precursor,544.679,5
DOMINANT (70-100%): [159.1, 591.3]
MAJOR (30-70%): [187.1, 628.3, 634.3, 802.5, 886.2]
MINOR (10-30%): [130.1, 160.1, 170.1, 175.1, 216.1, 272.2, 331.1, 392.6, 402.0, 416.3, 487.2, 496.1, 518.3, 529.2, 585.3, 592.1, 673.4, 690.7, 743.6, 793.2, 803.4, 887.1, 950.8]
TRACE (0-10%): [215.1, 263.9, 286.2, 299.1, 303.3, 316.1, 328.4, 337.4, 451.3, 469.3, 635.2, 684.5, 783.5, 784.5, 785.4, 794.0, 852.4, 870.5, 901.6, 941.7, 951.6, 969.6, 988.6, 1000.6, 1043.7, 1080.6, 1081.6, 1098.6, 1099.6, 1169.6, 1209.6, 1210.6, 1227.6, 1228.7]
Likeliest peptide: SQDVGFWEGEVVRELSVEEQIKR (prob. 99%)
Formula: C119H187N33O40; Matched intensity: 63%; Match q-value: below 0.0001; Precursor neutral mass: 2718.359 Da
Identified fragments:
m/z 159.1: Imm-W
m/z 175.1: y1
m/z 216.1: b2
m/z 286.2: y2-NH3
m/z 303.3: y2
m/z 331.1: b3
m/z 337.4: y5++
m/z 402.0: y6++
m/z 416.3: y3
m/z 451.3: y7++
m/z 469.3: b5-H2O
m/z 487.2: b5
m/z 496.1: y12+++
m/z 529.2: y13+++
m/z 591.3: y15+++
m/z 634.3: b6
m/z 635.2: b6 isotope
m/z 673.4: y5
m/z 743.6: y12++
m/z 793.2: y13++
m/z 802.5: y6
m/z 803.4: y6 isotope
m/z 886.2: y15++
m/z 901.6: y7
m/z 941.7: y16-H2O++
m/z 950.8: y16++ or b17-H2O++
m/z 988.6: y8
m/z 1043.7: y17++

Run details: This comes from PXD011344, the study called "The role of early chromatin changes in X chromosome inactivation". Derived from Mus musculus. Sample details: strain: TX1072 female embryonic stem cell line or derived clone; material: embryonic stem cell nuclear extract; extract: anti-FLAG immunoprecipitation, on-bead digest. Digested with trypsin. Data were collected with HCD fragmentation on Orbitrap Fusion. MS2 resolution: low (0.5 m/z tolerance).